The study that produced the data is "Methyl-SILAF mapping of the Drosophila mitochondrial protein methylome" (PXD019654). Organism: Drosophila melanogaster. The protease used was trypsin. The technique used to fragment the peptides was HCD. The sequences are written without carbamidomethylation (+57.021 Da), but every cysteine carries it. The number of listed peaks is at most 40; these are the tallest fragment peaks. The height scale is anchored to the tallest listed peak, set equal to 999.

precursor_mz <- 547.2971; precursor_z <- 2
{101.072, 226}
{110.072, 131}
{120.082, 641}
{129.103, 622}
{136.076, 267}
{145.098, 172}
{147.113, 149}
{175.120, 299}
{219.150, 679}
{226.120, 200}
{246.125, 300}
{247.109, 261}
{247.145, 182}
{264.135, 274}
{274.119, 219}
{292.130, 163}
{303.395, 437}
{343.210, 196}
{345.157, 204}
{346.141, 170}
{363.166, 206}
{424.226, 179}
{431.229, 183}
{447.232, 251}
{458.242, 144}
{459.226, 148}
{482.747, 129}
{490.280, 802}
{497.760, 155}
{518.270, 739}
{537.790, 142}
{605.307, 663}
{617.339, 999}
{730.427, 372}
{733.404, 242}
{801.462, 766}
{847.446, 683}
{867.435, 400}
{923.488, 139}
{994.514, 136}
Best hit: VFNKDFPAR [99%]
Error: +7.3 ppm; Intensity explained: 37%; From protein: RutC family protein UK114 (UK114, Q9V3W0); Residues: 99-107; Taxon: Drosophila melanogaster; Precursor neutral mass: 1092.580 Da; Residues the ladder does not order: P7-A8
Explained peaks: y4 at 490.280, y7 at 847.446, a2 at 219.150, y5 at 605.307, imm(F) at 120.082, y1 at 175.120, y6 at 733.404, y3 at 343.210, b2 at 247.145, y7++ at 424.226, y8++ at 497.760, y8 at 994.514
Probably mixed in: QYAIVATGGGR/2 at m/z 546.79, with b2 at 292.130, b3 at 363.166, y5 at 447.232, y6 at 518.270, y7 at 617.339, y8 at 730.427, y9 at 801.462